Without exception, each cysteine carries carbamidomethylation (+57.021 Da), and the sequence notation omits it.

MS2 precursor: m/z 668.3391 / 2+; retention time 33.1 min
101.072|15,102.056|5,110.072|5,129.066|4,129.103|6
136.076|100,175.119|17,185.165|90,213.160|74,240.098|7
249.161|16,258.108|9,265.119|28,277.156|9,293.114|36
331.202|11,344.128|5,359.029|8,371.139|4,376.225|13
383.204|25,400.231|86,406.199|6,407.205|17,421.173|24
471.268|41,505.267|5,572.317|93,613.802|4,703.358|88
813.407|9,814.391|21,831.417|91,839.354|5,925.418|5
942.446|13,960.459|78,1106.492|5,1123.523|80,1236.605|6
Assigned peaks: [(175.119, "y_1"), (400.231, "y_4"), (471.268, "y_5"), (572.317, "y_6"), (703.358, "y_7"), (831.417, "y_8"), (960.459, "y_9"), (1123.523, "y_10"), (1236.605, "y_11"), (213.160, "b_2"), (376.225, "b_3"), (505.267, "b_4"), (383.204, "y_4-NH3"), (813.407, "y_8-H2O"), (814.391, "y_8-NH3"), (407.205, "y_8-H2O++"), (942.446, "y_9-H2O"), (1106.492, "y_10-NH3"), (185.165, "a_2"), (129.066, "int GA"), (240.098, "int EQ-H2O"), (249.161, "int LY-CO"), (258.108, "int EQ"), (265.119, "int YE-CO"), (277.156, "int LY"), (293.114, "int YE"), (406.199, "int LYE"), (421.173, "int YEQ"), (101.072, "Q immonium"), (102.056, "E immonium"), (136.076, "Y immonium")]
Peptide call: VLYEQMTAPGAR
Conf.: confident
Modified residues: none
Molecular formula: C58H94N16O18S
Monoisotopic mass: 1334.6653 Da
Cleavages seen: 9 of 11
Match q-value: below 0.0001
Protein match: Alpha/beta hydrolase fold-3 domain-containing protein (FUG_LOCUS568, A0A2H3FLB7)
Organism: Gibberella zeae
Measured neutral mass: 1334.664 Da

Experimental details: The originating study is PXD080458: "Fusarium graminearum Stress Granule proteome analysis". Sample from Fusarium graminearum. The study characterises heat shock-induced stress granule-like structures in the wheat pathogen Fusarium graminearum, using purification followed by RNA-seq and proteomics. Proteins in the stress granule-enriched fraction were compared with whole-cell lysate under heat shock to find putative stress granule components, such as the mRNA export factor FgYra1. Experimental condition: extract: stress granule-enriched fraction. The peptides come from proteins digested with trypsin. Mass spectrometer: Q Exactive.